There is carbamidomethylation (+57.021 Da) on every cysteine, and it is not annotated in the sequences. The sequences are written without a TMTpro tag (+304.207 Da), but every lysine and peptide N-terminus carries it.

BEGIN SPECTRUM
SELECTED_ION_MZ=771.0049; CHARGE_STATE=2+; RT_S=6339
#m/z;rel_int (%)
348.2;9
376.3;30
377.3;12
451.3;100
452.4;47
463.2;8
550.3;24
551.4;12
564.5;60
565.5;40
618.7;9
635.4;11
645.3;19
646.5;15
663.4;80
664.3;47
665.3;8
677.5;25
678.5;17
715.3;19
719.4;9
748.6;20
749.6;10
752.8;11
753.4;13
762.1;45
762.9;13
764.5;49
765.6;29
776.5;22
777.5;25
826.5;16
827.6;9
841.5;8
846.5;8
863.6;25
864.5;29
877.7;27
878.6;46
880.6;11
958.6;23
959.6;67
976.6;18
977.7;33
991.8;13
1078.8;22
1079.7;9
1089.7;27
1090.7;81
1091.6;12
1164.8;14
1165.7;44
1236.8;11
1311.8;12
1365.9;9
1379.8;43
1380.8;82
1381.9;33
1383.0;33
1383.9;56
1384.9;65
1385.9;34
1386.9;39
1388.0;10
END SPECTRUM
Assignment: ASSLISLLK selected as M+1 - leaning, 80%; M[Oxidation]LIVSILK - doubtful, 10%
Observed mass: 1539.995 Da (M+1 peak)
Ions assigned under the best match: 451.3 [y1] | 564.5 [y2] | 677.5 [y3] | 764.5 [y4] | 877.7 [y5] | 1164.8 [y8] | 376.3 [b1] | 463.2 [b2] | 550.3 [b3] | 663.4 [b4] | 776.5 [b5] | 863.6 [b6] | 976.6 [b7] | 1089.7 [b8] | 645.3 [b4-H2O] | 958.6 [b7-H2O] | 348.2 [a1] | 635.4 [a4] | 765.6 [y4 M+1]

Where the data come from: The sample was sourced from Rattus norvegicus. Sample conditions: material: neurointermediate lobe of pituitary; strain: Sprague Dawley; fraction: 12. Proteins were subjected to digestion with trypsin. Setup: Orbitrap Fusion Lumos, CID. Expect fragment mass errors of up to 0.5 m/z.